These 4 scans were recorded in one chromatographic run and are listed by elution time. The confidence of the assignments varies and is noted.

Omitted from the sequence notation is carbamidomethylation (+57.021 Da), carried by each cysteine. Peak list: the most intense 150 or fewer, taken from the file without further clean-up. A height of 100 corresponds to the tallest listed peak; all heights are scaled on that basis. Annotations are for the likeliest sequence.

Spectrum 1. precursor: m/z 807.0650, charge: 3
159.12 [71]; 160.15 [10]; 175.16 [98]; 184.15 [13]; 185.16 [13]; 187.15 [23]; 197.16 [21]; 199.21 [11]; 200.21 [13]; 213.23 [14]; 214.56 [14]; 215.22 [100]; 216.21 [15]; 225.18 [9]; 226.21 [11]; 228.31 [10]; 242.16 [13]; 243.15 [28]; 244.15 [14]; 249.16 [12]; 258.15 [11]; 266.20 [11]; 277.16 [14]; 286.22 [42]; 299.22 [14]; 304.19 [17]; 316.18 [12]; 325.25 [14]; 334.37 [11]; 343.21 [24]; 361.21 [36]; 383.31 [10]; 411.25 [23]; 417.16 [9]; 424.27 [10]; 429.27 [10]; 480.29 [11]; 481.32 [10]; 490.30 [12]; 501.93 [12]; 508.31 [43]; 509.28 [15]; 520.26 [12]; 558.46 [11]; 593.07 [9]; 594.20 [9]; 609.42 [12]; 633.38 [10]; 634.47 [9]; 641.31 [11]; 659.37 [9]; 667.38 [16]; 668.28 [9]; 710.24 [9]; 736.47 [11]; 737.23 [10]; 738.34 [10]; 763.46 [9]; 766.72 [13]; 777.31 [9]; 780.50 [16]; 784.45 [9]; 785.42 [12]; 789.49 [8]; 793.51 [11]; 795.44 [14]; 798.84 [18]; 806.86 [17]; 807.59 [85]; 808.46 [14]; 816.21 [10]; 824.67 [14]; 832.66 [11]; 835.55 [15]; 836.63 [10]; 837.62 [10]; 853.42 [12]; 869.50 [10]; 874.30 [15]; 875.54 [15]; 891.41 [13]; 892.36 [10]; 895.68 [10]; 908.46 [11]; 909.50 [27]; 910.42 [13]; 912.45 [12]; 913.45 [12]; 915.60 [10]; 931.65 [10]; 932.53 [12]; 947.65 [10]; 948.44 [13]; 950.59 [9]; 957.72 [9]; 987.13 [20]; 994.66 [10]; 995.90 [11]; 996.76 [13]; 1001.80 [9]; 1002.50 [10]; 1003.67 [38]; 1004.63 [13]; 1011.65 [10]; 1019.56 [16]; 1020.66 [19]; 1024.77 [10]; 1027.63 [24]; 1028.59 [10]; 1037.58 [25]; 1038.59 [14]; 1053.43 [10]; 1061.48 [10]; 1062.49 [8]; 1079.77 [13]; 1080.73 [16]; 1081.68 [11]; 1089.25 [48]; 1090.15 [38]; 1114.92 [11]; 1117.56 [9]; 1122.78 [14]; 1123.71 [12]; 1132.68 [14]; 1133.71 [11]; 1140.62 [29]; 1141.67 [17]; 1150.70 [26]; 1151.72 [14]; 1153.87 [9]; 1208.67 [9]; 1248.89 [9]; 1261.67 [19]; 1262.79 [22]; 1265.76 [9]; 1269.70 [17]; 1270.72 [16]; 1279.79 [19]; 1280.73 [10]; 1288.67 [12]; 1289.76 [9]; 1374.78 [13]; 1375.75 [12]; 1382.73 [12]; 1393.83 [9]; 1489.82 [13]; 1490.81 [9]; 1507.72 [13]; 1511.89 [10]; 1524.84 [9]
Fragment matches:
- 175.16: y1 +K(+27.99)
- 304.19: y2 +E
- 361.21: y3 +G
- 508.31: y4 +F
- 784.45: y6 +FE
- 912.45: y7 +K
- 1140.62: y9 +ID
- 1269.70: y10 +E
- 1382.73: y11 +L
- 824.67: y13²⁺ +HQ
- 931.65: y15²⁺ +TL
- 1089.25: y17²⁺ +WE
- 243.15: b2 +EL
- 429.27: b3 +W
- 659.37: b5 +ET
- 909.50: b7 +LH
- 1037.58: b8 +Q
- 1150.70: b9 +L
- 1507.72: b12 +EID
- 286.22: y2-H2O
- 343.21: y3-H2O
- 490.30: y4-H2O
- 225.18: b2-H2O
- 411.25: b3-H2O
- 641.31: b5-H2O
- 1019.56: b8-H2O
- 215.22: a2
- 159.12: imm. W
- 509.28: y4 M+1
- 910.42: b7 M+1
- 1038.59: b8 M+1
- 1141.67: y9 M+1
- 1151.72: b9 M+1
- 1270.72: y10 M+1
Putative peptide: ELWETLHQLEIDKFEFGEK(+27.99) (prob. 85%)
PTMs: formylation on K19
Monoisotopic mass: 2418.1743 Da

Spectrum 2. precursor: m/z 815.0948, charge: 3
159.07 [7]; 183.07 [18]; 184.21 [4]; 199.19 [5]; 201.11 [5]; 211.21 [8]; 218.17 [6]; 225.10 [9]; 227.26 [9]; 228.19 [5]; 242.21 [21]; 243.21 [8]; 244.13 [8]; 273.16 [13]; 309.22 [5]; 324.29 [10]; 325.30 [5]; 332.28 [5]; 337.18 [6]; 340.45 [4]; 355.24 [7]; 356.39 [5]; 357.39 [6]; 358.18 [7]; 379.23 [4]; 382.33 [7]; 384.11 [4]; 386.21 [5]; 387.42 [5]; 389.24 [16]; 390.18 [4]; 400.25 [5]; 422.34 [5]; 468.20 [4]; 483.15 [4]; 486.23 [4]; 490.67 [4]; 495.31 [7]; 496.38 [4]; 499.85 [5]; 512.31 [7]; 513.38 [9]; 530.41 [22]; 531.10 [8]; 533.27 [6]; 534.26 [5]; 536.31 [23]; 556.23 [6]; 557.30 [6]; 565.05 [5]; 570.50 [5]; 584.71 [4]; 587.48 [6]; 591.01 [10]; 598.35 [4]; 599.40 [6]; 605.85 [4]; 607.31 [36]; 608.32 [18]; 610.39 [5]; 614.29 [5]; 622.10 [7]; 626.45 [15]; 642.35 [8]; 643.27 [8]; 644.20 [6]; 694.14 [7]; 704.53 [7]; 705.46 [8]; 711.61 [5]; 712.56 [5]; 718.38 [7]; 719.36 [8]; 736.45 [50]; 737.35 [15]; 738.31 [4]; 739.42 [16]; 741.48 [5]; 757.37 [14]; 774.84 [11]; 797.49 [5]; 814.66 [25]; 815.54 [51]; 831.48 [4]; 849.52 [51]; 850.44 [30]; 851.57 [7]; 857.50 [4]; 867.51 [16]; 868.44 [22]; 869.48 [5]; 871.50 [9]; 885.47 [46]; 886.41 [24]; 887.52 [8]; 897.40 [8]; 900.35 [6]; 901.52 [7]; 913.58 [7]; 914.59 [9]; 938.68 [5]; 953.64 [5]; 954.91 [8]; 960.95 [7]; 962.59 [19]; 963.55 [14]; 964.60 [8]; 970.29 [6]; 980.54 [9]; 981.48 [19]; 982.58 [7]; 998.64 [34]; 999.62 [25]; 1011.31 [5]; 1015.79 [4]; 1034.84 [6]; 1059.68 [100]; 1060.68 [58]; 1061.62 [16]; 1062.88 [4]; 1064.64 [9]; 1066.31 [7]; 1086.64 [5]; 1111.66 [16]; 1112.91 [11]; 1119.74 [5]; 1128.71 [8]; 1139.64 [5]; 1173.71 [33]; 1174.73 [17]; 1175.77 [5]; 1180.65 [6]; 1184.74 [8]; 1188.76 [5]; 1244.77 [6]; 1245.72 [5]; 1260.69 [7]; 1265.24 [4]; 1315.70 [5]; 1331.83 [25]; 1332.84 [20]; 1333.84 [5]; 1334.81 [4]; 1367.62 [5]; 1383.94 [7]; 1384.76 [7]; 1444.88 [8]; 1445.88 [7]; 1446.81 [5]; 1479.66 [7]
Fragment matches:
- 218.17: y2 +AK
- 332.28: y3 +N
- 389.24: y4 +G
- 536.31: y5 +F
- 607.31: y6 +A
- 736.45: y7 +E
- 849.52: y8 +L
- 962.59: y9 +L
- 1059.68: y10 +P
- 530.41: y10²⁺
- 901.52: y17²⁺
- 242.21: b2 +IQ
- 400.25: b4 +GT
- 513.38: b5 +L
- 642.35: b6 +E
- 757.37: b7 +D
- 885.47: b8 +Q
- 998.64: b9 +I
- 1111.66: b10 +I
- 1384.76: b13 +SAN(+0.98)
- 718.38: y7-H2O
- 719.36: y7-NH3
- 831.48: y8-H2O
- 225.10: b2-NH3
- 739.42: b7-H2O
- 867.51: b8-H2O
- 868.44: b8-NH3
- 980.54: b9-H2O
- 981.48: b9-NH3
- 1180.65: b11-H2O
- 591.01: b11-H2O²⁺
- 626.45: b12-H2O²⁺
- 390.18: y4 M+1
- 608.32: y6 M+1
- 737.35: y7 M+1
- 850.44: y8 M+1
- 869.48: b8-NH3 M+1
- 886.41: b8 M+1
- 963.55: y9 M+1
- 982.58: b9-NH3 M+1
- 999.62: b9 M+1
- 1060.68: y10 M+1
Putative peptide: IQGTLEDQIISAN(+0.98)PLLEAFGNAK (prob. 80%); IQGTLEDQIISANPLLEAFGNAK at M+1 (prob. 5%); IQGTLEDQ(+0.98)IISANPLLEAFGNAK (prob. 5%)

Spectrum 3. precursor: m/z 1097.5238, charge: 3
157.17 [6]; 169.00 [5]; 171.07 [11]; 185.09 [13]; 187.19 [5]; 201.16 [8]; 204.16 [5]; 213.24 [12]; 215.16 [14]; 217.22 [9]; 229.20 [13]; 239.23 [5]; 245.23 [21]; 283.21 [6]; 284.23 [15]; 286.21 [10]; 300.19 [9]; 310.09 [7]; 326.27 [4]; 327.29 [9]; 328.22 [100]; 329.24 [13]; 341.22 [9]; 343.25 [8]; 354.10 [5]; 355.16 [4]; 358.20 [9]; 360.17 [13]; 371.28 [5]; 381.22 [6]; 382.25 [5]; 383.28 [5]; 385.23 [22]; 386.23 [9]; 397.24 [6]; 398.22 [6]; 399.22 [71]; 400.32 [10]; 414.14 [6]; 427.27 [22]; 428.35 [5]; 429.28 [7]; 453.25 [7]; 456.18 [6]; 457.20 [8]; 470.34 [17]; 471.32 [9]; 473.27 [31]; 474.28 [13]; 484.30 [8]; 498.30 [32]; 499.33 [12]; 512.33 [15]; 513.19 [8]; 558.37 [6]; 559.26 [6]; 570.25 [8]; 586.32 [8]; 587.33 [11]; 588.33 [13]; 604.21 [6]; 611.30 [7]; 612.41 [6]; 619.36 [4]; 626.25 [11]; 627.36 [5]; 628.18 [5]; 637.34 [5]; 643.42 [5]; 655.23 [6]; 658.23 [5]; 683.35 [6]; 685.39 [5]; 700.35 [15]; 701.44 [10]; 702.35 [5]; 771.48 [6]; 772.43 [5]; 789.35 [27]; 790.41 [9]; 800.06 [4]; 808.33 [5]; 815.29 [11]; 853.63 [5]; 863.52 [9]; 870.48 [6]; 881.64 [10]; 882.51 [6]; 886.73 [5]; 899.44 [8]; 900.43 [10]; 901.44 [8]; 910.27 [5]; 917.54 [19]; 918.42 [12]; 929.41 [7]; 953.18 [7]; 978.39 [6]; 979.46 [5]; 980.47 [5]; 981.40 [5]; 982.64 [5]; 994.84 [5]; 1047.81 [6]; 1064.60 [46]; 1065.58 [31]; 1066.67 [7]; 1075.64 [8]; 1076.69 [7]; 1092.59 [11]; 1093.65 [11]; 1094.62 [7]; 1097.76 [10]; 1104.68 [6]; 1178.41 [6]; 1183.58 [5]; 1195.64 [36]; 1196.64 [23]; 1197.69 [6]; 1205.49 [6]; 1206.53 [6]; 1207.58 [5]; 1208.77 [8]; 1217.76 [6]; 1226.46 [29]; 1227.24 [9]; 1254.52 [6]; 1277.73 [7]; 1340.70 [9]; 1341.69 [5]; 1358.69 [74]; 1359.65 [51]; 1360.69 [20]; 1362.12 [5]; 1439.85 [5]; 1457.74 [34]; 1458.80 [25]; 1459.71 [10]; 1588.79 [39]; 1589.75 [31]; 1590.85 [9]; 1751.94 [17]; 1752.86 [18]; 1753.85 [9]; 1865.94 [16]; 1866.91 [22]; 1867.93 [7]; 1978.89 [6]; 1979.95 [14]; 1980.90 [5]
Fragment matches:
- 204.16: y2 +GK
- 341.22: y3 +H
- 626.25: y6 +D(-18.01)ST
- 789.35: y7 +Y
- 917.54: y8 +Q
- 1064.60: y9 +F
- 1195.64: y10 +M
- 1358.69: y11 +Y
- 1457.74: y12 +V
- 1588.79: y13 +M
- 1751.94: y14 +Y
- 1865.94: y15 +N
- 1978.89: y16 +L
- 1226.46: y20²⁺
- 215.16: b2 +VD
- 328.22: b3 +I
- 427.27: b4 +V
- 498.30: b5 +A
- 512.33: y5-NH3
- 771.48: y7-H2O
- 899.44: y8-H2O
- 900.43: y8-NH3
- 300.19: a3
- 470.34: a5
- 1340.70: y22²⁺ or y11-H2O
- 428.35: b4 M+1
- 499.33: b5 M+1
- 627.36: y6 M+1
- 790.41: y7 M+1
- 918.42: y8 M+1
- 1065.58: y9 M+1
- 1196.64: y10 M+1
- 1359.65: y11 M+1
- 1458.80: y12 M+1
- 1589.75: y13 M+1
- 1752.86: y14 M+1
- 1866.91: y15 M+1
Putative peptide: VDIVAINDPFIDLNYMVYMFQYD(-18.01)STHGK (prob. 50%); VDIVAINDPFIDLNYMVYMFQYDST(-18.01)HGK (prob. 25%); VDIVAINDPFIDLNYMVYMFQYDS(-18.01)THGK (prob. 15%)
The doubt is over which residue is modified.

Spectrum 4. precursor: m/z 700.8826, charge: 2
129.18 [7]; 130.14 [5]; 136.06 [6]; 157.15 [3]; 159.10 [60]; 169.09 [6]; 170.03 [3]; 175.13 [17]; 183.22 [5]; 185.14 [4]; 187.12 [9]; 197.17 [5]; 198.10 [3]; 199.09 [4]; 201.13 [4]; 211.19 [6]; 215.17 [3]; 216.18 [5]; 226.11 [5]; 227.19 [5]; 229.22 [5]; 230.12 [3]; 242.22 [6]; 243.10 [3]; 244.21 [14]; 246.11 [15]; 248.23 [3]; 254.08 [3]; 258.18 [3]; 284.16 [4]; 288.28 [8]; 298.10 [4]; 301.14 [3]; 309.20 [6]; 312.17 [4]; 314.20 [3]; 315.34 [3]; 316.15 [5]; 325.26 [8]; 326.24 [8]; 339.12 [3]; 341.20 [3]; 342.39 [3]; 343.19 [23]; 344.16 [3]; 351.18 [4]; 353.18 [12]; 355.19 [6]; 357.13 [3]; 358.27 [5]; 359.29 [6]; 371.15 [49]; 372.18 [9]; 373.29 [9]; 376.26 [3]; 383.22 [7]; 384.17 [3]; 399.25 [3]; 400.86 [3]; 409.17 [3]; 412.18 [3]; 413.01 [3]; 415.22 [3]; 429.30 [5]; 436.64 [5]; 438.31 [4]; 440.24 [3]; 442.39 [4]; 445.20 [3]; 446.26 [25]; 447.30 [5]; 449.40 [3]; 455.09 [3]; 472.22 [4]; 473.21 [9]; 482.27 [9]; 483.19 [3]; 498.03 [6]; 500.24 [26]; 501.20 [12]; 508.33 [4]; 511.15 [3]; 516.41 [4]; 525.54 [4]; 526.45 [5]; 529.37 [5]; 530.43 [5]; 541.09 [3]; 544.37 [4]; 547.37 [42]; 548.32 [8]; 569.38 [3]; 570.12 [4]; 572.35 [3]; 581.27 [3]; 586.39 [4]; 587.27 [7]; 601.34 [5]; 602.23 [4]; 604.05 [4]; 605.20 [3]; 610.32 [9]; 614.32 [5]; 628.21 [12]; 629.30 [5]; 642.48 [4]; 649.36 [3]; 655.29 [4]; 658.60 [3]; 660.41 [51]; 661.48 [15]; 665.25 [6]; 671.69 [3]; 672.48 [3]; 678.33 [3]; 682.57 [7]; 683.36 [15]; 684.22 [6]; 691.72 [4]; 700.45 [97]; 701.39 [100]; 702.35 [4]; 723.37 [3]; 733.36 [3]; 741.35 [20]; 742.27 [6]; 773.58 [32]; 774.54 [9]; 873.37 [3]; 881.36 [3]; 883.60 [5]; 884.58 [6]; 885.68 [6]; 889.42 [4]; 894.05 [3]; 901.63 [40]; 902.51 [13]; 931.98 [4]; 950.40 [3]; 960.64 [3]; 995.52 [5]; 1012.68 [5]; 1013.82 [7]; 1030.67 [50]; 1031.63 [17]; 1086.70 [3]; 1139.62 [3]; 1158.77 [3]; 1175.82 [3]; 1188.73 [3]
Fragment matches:
- 175.13: y1 +R
- 246.11: y2 +A
- 359.29: y3 +I
- 446.26: y4 +S
- 547.37: y5 +T
- 660.41: y6 +L
- 773.58: y7 +L
- 901.63: y8 +Q
- 1030.67: y9 +E
- 185.14: b2 +(+27.99)-VG
- 371.15: b3 +W
- 500.24: b4 +E
- 628.21: b5 +Q
- 741.35: b6 +L
- 341.20: y3-H2O
- 429.30: y4-NH3
- 642.48: y6-H2O
- 1012.68: y9-H2O
- 353.18: b3-H2O
- 482.27: b4-H2O
- 610.32: b5-H2O
- 723.37: b6-H2O
- 343.19: a3
- 472.22: a4
- 159.10: imm. W
- 372.18: b3 M+1
- 447.30: y4 M+1
- 483.19: b4-H2O M+1
- 501.20: b4 M+1
- 548.32: y5 M+1
- 629.30: b5 M+1
- 661.48: y6 M+1
- 742.27: b6 M+1
- 774.54: y7 M+1
- 902.51: y8 M+1
- 1031.63: y9 M+1
Putative peptide: (+27.99)-VGWEQLLTSIAR (prob. 90%)
PTMs: formylation on the N-terminus
Monoisotopic mass: 1399.7460 Da
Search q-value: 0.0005

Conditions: Sample organism: Homo sapiens. Cryosections lysed in SDS buffer with sonication, reduced (TCEP), alkylated (IAA), S-Trap trypsin digestion; nano-LC C18 120 min gradient, DIA acquisition on Orbitrap with iRT standards; MaxQuant library-based LFQ. The sample: material: skeletal muscle biopsy; clinical group: healthy (no neuromuscular disorder); extract: whole tissue protein lysate, tryptic digest. Protein digestion was performed with trypsin. Fragmentation: HCD; instrument: Orbitrap Fusion Lumos. The fragment scans are low resolution (about ±0.5 m/z).